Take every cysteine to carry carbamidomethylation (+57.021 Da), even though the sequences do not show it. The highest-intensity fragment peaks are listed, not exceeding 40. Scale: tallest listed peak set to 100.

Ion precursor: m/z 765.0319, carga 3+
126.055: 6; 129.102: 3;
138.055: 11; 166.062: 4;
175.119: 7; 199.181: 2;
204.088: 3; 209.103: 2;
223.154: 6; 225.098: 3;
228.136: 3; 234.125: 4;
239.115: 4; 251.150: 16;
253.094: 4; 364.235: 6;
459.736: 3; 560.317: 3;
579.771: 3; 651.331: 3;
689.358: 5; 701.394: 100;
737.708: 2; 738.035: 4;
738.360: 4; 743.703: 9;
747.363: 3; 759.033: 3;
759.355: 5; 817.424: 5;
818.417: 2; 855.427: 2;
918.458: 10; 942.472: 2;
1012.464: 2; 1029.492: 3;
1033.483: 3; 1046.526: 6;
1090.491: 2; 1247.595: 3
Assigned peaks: 175.12 (y1 +R); 560.32 (y4 +EKQ); 689.36 (y5 +E); 817.42 (y6 +Q); 918.46 (y7 +T); 459.74 (y7^2); 1046.53 (y8 +Q); 1033.48 (y17^2); 1090.49 (y18^2 +N); 228.14 (b2 +LN); 855.43 (b7); 942.47 (b8 +S); 1029.49 (y8-17); 579.77 (b10-18^2); 743.70 (precursor-64^3); 759.03 (precursor-18^3); 759.36 (precursor-17^3)
ID: LNELRDNSM[+15.9949]SAQTQEEKQR (firm)
Chemical formula: C90H153N31O37S
Precursor mass error: -1.1 ppm
Backbone bonds with an ion: 10 of 18
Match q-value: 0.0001
Protein match: EGF-like domain-containing protein (LOC127374539, A0A8C4H5Z3)
Protein positions: 162-180
Organism: Dicentrarchus labrax
Residues whose order the peaks leave open: E3-N7, M9-A11, E16-Q18

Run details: Source species: Dicentrarchus labrax. The sample: material: blood serum. Protease: trypsin. Acquired on Orbitrap Exploris 480.